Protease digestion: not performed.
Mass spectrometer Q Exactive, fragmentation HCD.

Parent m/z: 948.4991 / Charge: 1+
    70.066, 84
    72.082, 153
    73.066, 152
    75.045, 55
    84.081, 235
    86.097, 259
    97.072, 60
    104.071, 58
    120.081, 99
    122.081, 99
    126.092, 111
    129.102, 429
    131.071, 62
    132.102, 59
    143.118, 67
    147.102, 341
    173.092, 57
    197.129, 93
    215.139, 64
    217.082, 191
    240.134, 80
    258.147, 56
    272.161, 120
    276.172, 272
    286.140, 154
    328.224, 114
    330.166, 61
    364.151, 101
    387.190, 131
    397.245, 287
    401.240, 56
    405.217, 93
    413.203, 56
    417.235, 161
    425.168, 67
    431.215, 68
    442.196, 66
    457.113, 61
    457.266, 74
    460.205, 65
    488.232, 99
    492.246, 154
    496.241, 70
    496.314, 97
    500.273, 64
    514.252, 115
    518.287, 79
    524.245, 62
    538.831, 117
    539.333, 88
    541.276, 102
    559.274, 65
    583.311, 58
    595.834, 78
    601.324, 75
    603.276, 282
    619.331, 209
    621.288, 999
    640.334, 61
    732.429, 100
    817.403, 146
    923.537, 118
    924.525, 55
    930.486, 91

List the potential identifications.
SEFKEPVL, 90%

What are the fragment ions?
621.288 b5
603.276 b5-H2O
86.097 immonium L/I
84.081 immonium K-NH3
217.082 b2
492.246 b4
72.082 immonium V
817.403 b7
328.224 y3
364.151 b3
732.429 y6
120.081 immonium F
930.486 p-H2O
70.066 immonium P
457.266 y4
132.102 y1

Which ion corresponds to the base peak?
Peak at m/z 621.288, assigned b5: the first 5 residues (SEFKE), charge 1+.

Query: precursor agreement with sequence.
Against the calculated m/z of 948.5037, the error is -4.8 ppm.